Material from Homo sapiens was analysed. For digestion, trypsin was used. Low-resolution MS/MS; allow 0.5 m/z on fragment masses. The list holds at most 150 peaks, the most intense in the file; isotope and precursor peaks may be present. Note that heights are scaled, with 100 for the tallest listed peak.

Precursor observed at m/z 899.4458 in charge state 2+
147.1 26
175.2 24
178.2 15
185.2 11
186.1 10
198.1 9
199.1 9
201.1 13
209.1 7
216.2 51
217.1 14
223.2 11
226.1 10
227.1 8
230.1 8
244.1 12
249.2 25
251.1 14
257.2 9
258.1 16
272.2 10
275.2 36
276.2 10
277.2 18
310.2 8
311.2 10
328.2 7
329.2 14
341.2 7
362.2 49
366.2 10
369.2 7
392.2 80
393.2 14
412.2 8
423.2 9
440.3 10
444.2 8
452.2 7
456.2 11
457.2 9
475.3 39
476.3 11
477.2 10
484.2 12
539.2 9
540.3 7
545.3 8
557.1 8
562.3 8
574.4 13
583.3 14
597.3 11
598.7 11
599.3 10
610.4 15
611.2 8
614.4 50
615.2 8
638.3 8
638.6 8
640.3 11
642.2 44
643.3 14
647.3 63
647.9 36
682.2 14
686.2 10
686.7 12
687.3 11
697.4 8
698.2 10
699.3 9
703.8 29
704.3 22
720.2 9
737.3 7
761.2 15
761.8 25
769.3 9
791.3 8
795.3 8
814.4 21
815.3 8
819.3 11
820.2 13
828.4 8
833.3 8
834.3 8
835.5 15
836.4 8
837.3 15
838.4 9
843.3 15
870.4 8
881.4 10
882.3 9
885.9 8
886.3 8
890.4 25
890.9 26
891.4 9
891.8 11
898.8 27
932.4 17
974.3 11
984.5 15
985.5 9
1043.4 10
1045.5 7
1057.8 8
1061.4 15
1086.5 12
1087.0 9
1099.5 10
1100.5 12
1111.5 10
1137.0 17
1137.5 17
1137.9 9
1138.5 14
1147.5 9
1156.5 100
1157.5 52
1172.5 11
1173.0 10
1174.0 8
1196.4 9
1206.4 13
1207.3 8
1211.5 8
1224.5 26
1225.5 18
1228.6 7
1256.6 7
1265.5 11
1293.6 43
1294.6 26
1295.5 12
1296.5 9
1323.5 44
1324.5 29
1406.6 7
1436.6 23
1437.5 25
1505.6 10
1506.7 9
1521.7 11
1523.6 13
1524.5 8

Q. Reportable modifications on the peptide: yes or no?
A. Yes, it has carbamidomethylation on C8.

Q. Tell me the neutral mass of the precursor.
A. 1796.877 Da = 2 × (m/z − 1.00728).

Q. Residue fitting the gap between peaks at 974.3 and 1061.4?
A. The gap comes to 87.1. The residue that fits is serine (S), residue mass 87.0.

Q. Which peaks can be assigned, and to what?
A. y1 = 147.1, a2 = 249.2, y2-H2O = 257.2, y2-NH3 = 258.1, y2 = 275.2, b2 = 277.2, y3 = 362.2, b3 = 392.2, b3 M+1 = 393.2, y4 = 475.3, y4 M+1 = 476.3, y5 = 574.4, a5 = 614.4, y11-H2O²⁺ = 638.3, b5 = 642.2, b5 M+1 = 643.3, y11²⁺ = 647.3, b6 = 699.3, y6 = 737.3, b7 = 814.4, b7 M+1 = 815.3, p-H2O²⁺ = 890.4, b8 = 974.3, y8 = 984.5, y8 M+1 = 985.5, b9-H2O = 1043.4, b9 = 1061.4, y9 = 1099.5, y10 = 1156.5, y10 M+1 = 1157.5, b10 = 1224.5, b10 M+1 = 1225.5, y11 = 1293.6, y11 M+1 = 1294.6, b11 = 1323.5, b11 M+1 = 1324.5, y12 = 1406.6, b12 = 1436.6, b12 M+1 = 1437.5, y13 = 1521.7, b13 = 1523.6, b13 M+1 = 1524.5

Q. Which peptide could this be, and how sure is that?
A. LYDLHGDC[Carbamidomethyl]SYVLSKK
Confidence in the match: very strong, 99%
Also possible: n/a